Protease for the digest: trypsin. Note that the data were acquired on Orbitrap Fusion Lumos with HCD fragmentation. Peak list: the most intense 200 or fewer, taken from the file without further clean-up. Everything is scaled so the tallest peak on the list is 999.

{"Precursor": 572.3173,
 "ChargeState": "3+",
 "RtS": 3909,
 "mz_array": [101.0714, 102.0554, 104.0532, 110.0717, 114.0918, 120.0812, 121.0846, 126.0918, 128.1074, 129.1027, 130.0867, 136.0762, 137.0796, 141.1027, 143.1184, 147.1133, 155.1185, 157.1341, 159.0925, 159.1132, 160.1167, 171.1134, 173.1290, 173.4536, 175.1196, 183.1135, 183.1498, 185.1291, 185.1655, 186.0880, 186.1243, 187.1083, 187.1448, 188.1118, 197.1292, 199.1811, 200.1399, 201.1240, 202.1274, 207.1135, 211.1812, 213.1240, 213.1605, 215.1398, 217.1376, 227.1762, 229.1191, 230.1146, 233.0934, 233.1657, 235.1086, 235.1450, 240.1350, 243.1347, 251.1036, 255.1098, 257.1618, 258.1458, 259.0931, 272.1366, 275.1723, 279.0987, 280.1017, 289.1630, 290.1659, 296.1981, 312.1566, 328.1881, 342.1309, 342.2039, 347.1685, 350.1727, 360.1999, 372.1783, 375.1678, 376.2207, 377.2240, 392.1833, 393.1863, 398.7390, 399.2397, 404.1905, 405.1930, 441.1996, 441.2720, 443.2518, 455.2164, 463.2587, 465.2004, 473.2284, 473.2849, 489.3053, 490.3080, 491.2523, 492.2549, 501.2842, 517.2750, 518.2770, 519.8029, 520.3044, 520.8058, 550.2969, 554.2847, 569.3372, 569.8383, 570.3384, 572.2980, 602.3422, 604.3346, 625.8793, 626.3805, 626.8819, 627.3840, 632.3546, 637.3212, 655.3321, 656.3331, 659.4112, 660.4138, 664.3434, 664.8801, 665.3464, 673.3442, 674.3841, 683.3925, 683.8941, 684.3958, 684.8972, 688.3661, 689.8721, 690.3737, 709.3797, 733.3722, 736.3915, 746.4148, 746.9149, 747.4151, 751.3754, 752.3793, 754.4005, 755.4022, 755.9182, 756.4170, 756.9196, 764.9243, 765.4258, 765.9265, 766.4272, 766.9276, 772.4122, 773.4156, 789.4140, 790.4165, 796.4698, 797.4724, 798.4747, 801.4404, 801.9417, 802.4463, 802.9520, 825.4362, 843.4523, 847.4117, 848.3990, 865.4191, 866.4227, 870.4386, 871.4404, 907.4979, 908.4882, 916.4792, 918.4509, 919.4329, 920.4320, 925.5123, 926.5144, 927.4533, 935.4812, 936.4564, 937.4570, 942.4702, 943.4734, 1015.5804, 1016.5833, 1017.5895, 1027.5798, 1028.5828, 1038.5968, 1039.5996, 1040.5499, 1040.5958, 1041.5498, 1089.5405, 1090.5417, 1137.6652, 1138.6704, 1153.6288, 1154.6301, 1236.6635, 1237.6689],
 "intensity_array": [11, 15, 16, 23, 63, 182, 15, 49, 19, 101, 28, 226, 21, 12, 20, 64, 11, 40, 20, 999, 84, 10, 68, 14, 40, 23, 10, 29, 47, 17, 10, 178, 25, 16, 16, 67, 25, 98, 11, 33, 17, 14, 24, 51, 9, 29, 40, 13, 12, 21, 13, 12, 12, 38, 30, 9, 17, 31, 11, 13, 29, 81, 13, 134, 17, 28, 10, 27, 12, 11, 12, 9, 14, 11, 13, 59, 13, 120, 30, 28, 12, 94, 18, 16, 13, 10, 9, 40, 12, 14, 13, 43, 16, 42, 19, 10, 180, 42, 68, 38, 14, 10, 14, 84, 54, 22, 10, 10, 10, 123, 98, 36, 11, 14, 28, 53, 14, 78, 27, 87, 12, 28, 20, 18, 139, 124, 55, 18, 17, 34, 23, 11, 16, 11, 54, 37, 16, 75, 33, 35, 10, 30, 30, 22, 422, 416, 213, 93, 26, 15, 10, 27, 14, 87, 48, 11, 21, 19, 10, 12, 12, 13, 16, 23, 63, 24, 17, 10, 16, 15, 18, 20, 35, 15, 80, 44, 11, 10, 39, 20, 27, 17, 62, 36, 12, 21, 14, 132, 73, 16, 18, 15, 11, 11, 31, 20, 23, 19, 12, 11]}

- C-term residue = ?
  Lysine, written K.

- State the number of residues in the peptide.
  A total of 15 residues.

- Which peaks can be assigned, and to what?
  159.1132 [a2], 764.9243 [y13^2], 765.4258 [y13^2 iso1], 136.0762 [Imm-Y], 765.9265 [y13^2 iso2], 187.1083 [b2], 683.3925 [y12^2], 1038.5968 [y9], 683.8941 [y12^2 iso1], 625.8793 [y11^2], 392.1833 [internal-YDL], 129.1027 [y1-18], 626.3805 [y11^2 iso1], 201.1240 [internal-DL-28], 766.4272 [y13^2 iso3], 796.4698 [y7], 160.1167 [a2 iso1], 569.3372 [y10^2], 279.0987 [internal-YD], 925.5123 [y8], 659.4112 [y6], 1039.5996 [y9 iso1], 519.8029 [y9^2], 199.1811 [internal-IL-28], 147.1133 [y1], 376.2207 [y3], 684.3958 [y12^2 iso2], 569.8383 [y10^2 iso1], 215.1398 [internal-LT], 797.4724 [y7 iso1], 185.1655 [internal-LV-28], 926.5144 [y8 iso1], 489.3053 [y4], 491.2523 [internal-VYDL], 229.1191 [internal-DL], 463.2587 [y8^2], 520.3044 [y9^2 iso1], 243.1347 [internal-LE], 626.8819 [y11^2 iso2], 1137.6652 [y10], 258.1458 [y2-17], 393.1863 [internal-YDL iso1], 755.9182 [y13-18^2], 756.4170 [y13-18^2 iso1], 251.1036 [internal-YD-28], 275.1723 [y2], 227.1762 [internal-IL], 130.0867 [y1-17], 398.7390 [y7^2], 328.1881 [internal-DLV], 660.4138 [y6 iso1], 187.1448 [internal-LT-28], 213.1605 [internal-LV], 110.0717 [Imm-H], 756.9196 [y13-18^2 iso2], 570.3384 [y10^2 iso2], 137.0796 [Imm-Y iso1], 143.1184 [internal-GI-28], 1138.6704 [y10 iso1], 492.2549 [internal-VYDL iso1], 1040.5958 [y9 iso2], 674.3841 [y12-18^2], 684.8972 [y12^2 iso3], 257.1618 [y2-18], 907.4979 [y8-18], 197.1292 [internal-LT-18], 490.3080 [y4 iso1], 188.1118 [b2 iso1], 102.0554 [Imm-E], 908.4882 [y8-17], 520.8058 [y9^2 iso2], 441.2720 [internal-DLVL], 230.1146 [internal-TQ], 280.1017 [internal-YD iso1], 377.2240 [y3 iso1], 465.2004 [b4], 399.2397 [y7^2 iso1], 798.4747 [y7 iso2], 342.2039 [internal-VLE], 202.1274 [internal-DL-28 iso1], 627.3840 [y11^2 iso3], 101.0714 [Imm-Q], 171.1134 [internal-GI], 350.1727 [b3]

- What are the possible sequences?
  {"SVYDLVLEHGILTQK": "99%"}

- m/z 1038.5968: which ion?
  Peak m/z 1038.5968 -> y9: the last 9 residues (LEHGILTQK), charge 1+.

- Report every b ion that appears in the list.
  b2, b3 and b4.